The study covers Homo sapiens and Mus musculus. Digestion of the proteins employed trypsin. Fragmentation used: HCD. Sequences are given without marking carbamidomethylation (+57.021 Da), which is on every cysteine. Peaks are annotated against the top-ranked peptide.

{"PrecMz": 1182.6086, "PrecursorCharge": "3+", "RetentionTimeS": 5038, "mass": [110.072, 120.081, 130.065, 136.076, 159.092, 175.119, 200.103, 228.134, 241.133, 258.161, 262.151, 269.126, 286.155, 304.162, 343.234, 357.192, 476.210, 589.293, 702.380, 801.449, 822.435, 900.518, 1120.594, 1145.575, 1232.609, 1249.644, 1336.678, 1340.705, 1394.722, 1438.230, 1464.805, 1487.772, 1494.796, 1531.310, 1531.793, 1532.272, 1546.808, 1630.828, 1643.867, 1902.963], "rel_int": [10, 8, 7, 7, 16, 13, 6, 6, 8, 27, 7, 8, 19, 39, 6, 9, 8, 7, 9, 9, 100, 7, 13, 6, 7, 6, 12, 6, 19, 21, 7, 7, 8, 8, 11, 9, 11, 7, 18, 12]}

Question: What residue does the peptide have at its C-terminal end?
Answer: R = arginine.

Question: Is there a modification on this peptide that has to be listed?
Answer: No modifications to list.

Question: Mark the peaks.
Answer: {"y1 +R": 175.119, "y2 +E": 304.162, "y4 +GD": 476.210, "y5 +L": 589.293, "y6 +L": 702.380, "y7 +V": 801.449, "y8 +V": 900.518, "y10 +GY": 1120.594, "y11 +E": 1249.644, "y12 +S": 1336.678, "y14 +PL": 1546.808, "y15 +P": 1643.867, "y15++": 822.435, "y26++": 1394.722, "y27++ +S": 1438.230, "y28++ +V": 1487.772, "y31++ +AQS": 1630.828, "b2 +WV": 286.155, "b3 +A": 357.192, "b18": 1902.963, "y11-NH3": 1232.609, "a2": 258.161, "internal-AQ": 200.103, "immonium F": 120.081, "immonium Y": 136.076, "immonium W": 159.092}

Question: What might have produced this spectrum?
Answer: WVAQSVSPSPDRFGLFGAPPLSEGYVVLLGDER [almost certain]